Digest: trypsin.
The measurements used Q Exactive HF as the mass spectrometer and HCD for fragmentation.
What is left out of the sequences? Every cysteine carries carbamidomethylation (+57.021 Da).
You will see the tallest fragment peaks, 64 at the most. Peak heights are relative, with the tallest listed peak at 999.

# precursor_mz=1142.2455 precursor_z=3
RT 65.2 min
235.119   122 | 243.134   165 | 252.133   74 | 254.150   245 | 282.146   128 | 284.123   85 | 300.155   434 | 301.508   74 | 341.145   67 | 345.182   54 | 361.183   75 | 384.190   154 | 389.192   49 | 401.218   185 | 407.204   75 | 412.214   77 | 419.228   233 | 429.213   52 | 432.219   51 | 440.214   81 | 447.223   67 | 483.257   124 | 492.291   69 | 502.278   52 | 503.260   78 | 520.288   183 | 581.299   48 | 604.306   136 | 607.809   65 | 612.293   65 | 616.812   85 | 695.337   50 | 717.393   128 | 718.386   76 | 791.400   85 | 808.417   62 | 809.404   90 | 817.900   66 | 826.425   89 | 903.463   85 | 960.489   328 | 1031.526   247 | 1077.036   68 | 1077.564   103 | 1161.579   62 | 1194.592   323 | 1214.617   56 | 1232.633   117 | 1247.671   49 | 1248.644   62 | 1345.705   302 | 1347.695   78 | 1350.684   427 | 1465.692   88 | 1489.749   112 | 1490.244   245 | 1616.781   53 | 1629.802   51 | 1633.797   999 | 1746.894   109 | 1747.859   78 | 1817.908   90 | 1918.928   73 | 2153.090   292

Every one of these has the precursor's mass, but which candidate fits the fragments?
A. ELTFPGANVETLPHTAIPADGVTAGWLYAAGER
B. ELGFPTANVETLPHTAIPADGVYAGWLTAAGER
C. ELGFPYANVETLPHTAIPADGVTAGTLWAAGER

Final answer: B, ELGFPTANVETLPHTAIPADGVYAGWLTAAGER. The matched b and y ions number 15 for A, 23 for B and 11 for C.

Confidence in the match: 0.99
Peak identities: [(361.18, "y3"), (432.22, "y4"), (503.26, "y5"), (252.13, "y5^2+"), (604.31, "y6"), (717.39, "y7"), (903.46, "y8"), (960.49, "y9"), (1031.53, "y10"), (1194.59, "y11"), (1350.68, "y13"), (1465.69, "y14"), (1633.80, "y16"), (1746.89, "y17"), (1817.91, "y18"), (1918.93, "y19"), (2153.09, "y21"), (1077.04, "y21^2+"), (1248.64, "y24^2+"), (1489.75, "y29^2+"), (243.13, "b2"), (300.16, "b3"), (447.22, "b4"), (1616.78, "y16-17"), (282.15, "b3-18"), (429.21, "b4-18"), (419.23, "a4"), (235.12, "int(PH)"), (284.12, "int(PAD)"), (341.15, "int(PADG)"), (384.19, "int(PTAN)"), (401.22, "int(WLT)"), (407.20, "int(PHTA)"), (440.21, "int(PADGV)"), (483.26, "int(PTANV)"), (520.29, "int(PHTAI)"), (1490.24, "y29^2+ iso1")]